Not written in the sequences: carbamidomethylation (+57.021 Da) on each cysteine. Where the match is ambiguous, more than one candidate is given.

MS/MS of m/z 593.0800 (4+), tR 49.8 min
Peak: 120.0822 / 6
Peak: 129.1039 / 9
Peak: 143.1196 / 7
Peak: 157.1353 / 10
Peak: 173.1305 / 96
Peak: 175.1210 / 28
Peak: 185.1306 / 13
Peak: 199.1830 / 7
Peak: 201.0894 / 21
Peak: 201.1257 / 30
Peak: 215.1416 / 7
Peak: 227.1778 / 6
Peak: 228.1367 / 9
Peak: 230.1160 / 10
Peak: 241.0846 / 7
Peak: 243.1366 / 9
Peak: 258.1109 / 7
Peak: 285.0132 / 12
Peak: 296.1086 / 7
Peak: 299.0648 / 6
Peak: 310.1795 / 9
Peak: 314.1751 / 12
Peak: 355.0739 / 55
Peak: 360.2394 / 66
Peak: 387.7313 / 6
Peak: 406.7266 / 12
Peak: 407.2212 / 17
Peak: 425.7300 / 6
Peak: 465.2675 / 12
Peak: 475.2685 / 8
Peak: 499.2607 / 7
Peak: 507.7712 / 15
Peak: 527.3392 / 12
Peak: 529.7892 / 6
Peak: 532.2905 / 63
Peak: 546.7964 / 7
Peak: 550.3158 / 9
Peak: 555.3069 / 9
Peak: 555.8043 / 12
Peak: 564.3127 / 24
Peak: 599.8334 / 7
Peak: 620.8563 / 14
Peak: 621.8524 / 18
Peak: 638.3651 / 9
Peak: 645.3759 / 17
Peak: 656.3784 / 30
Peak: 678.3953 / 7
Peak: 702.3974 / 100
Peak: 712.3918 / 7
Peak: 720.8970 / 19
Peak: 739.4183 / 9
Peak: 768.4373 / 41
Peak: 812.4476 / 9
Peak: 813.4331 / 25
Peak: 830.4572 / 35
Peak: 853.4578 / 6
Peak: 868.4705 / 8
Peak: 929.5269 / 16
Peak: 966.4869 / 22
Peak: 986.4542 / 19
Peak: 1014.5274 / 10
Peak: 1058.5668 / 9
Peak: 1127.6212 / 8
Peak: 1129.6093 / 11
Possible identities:
  RKLEETQELLAEVQGLGDGKR (confident, 99%)
Chemical formula: C100H173N31O35; Theoretical neutral mass: 2368.2710 Da; Cleavages seen: 14 of 20; Organism: Homo sapiens; Neutral mass: 2368.291 Da
Peaks accounted for: 157.1353 is internal-LA-CO | 175.1210 is y1 | 185.1306 is internal-LA | 199.1830 is internal-LL-CO | 201.0894 is internal-AE | 215.1416 is internal-LE-CO | 227.1778 is internal-LL | 228.1367 is internal-VQ | 230.1160 is internal-TQ | 243.1366 is internal-LE | 258.1109 is internal-QE | 314.1751 is internal-LAE | 360.2394 is y3 | 406.7266 is y8-H2O^2 | 407.2212 is y8-NH3^2 | 465.2675 is y9^2 | 475.2685 is y4 | 499.2607 is b8-NH3^2 | 507.7712 is b8^2 | 527.3392 is b4 | 529.7892 is y10^2 | 532.2905 is y5 | 555.3069 is b9-H2O^2 | 555.8043 is b9-NH3^2 | 564.3127 is b9^2 | 620.8563 is b10^2 | 621.8524 is y12^2 | 638.3651 is b5-H2O | 645.3759 is y6 | 656.3784 is b5 | 678.3953 is y13^2 | 702.3974 is y7 | 720.8970 is b12^2 | 739.4183 is b6-H2O | 812.4476 is y8-H2O | 813.4331 is y8-NH3 | 830.4572 is y8 | 868.4705 is b7-NH3 | 929.5269 is y9 | 1014.5274 is b8 | 1058.5668 is y10 | 1127.6212 is b9 | 1129.6093 is y11

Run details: The sample was sourced from Homo sapiens. Fragmentation used: HCD.